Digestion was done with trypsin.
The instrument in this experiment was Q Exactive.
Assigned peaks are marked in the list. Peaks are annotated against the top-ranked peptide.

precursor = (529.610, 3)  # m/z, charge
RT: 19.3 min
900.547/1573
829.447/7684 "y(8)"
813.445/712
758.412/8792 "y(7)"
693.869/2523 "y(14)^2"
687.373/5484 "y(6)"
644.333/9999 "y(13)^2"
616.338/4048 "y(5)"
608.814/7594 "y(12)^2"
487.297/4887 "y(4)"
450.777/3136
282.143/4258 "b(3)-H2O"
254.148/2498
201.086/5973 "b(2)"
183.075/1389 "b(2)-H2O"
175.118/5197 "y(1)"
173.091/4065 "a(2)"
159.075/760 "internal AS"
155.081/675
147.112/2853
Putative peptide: EAVASGDKAAAEAQLR
Estimated confidence: 0.99
Competing matches: -
PTMs: none | Formula: C65H111N21O25 | Theoretical neutral mass: 1585.8060 Da | Cleavages seen: 9 of 15